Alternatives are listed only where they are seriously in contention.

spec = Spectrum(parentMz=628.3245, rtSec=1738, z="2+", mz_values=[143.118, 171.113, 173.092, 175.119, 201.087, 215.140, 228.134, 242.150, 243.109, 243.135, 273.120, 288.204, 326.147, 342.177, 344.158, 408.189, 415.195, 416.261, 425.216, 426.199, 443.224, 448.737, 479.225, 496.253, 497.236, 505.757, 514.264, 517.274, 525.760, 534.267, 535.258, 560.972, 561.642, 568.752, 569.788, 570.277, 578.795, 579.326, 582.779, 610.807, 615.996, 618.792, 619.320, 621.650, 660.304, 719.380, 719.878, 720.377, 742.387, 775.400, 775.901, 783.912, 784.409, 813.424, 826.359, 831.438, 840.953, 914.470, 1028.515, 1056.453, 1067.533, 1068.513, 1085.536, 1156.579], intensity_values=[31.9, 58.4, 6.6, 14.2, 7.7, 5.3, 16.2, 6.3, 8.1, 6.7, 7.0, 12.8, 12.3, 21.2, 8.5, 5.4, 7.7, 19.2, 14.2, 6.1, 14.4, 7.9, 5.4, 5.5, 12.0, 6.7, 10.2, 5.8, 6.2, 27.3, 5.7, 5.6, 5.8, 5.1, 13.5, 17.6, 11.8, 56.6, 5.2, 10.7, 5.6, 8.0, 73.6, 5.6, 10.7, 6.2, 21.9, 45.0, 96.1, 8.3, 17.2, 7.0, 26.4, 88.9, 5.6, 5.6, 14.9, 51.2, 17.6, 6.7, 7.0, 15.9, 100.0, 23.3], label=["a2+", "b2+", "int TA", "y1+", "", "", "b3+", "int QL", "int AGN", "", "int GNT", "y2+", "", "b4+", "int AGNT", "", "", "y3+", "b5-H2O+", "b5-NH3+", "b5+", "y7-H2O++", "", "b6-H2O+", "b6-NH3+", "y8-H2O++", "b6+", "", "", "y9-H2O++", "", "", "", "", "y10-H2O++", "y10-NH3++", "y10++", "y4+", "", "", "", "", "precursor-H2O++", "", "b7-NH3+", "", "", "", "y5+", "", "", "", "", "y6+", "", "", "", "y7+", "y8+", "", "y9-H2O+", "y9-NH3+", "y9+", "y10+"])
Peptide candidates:
  VAGNTAYYQLR	secure
Modifications: none
Precursor mass error: -1.0 ppm
Bond coverage: 10 of 10

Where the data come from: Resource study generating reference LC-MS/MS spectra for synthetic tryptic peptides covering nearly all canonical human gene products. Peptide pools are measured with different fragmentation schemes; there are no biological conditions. Sample conditions: run type: standard. Fragmentation = HCD. No biological sample was used; the peptides were synthesised.